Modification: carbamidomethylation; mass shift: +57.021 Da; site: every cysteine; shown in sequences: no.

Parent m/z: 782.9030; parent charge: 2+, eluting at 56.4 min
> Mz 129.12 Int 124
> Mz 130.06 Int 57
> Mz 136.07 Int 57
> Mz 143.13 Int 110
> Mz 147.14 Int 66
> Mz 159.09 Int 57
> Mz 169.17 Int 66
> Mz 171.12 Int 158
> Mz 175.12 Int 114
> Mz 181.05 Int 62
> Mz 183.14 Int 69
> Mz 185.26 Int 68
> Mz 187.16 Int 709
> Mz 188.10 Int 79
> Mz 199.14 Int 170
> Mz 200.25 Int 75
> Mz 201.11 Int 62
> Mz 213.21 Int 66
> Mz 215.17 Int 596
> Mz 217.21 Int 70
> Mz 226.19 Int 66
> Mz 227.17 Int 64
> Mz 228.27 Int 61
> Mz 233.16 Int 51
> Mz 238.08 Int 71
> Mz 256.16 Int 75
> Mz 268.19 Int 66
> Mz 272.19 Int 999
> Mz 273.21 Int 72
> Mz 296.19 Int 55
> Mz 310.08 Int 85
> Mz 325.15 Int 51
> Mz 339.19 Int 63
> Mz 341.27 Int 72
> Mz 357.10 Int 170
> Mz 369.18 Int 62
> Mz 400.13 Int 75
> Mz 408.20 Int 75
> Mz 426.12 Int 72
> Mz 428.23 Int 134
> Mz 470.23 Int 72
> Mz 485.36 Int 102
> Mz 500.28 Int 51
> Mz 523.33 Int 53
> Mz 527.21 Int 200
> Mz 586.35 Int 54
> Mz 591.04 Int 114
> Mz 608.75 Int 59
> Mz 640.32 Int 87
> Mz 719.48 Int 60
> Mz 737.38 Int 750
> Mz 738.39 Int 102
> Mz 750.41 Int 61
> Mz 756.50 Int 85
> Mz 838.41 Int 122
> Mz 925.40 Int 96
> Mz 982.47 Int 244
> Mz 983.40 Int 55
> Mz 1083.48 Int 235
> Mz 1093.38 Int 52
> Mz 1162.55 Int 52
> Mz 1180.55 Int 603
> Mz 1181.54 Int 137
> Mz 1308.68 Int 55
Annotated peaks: 147.14 y1 +K, 310.08 y2 +Y, 470.23 y3 +C, 527.21 y4 +G, 737.38 y6 +PL, 838.41 y7 +T, 925.40 y8 +S, 982.47 y9 +G, 1083.48 y10 +T, 1180.55 y11 +P, 591.04 y11^2, 215.17 b2 +TL, 272.19 b3 +G, 129.12 y1-H2O, 1162.55 y11-H2O, 187.16 a2, 357.10 a4, 640.32 y5 or b7, 136.07 imm Y, 738.39 y6+i, 983.40 y9+i, 1181.54 y11+i
Assignment: TLGLPTGSTPLGCYK [0.99]
Modified residues: only the fixed ones
Chemical formula: C69H113N17O22S
Precursor mass error: -3.3 ppm
Intensity explained: 65%
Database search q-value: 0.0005
Measured neutral mass: 1563.791 Da
Termini: one end was not made by the enzyme

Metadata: The biological material was derived from Homo sapiens. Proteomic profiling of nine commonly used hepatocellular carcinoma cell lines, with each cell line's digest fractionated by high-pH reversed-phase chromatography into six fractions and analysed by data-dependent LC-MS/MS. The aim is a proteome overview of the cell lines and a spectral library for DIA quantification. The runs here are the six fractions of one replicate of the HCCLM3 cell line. Protease for the digest: trypsin. MS/MS on Q Exactive HF, fragmentation by HCD. Fragment m/z values are accurate only to about 0.5.